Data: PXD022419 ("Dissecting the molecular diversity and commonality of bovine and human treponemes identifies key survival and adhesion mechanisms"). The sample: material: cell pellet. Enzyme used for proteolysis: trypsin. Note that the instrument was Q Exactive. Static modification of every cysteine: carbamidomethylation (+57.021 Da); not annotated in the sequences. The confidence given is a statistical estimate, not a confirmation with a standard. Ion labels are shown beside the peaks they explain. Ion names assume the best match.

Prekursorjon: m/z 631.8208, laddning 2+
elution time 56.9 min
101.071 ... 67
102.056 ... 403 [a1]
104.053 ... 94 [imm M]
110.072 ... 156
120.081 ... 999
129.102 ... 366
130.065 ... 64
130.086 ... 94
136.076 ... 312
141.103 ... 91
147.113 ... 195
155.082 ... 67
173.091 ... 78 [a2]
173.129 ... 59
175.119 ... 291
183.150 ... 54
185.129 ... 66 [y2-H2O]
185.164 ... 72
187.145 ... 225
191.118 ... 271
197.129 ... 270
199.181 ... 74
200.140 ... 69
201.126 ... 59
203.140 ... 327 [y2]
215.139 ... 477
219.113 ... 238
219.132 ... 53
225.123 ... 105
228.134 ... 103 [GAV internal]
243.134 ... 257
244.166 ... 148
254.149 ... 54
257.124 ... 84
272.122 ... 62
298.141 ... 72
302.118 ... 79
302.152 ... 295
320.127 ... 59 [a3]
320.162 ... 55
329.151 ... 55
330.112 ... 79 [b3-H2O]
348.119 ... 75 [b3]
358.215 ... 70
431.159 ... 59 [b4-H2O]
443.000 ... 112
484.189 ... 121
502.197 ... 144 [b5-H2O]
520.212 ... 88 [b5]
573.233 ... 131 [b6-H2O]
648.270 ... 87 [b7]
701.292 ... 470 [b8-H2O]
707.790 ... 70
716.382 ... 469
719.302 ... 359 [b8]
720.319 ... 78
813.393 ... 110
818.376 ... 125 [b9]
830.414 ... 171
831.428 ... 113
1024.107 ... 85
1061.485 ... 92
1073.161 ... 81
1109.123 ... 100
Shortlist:
  EAM[Oxidation]TAAGAVIEIA (0.99)
PTMs: oxidation on M3 | Mass error: +3.7 ppm | Share of listed intensity explained: 27% | Backbone bonds with an ion: 6 of 12 | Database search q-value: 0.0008 | From protein: Large ribosomal subunit protein bL12 (rplL, A0A0B7GZL7) | Precursor neutral mass: 1261.627 Da | Stretches of unproven order: E1-M3, T4-A5, A6-G7, I10-E11, I12-A13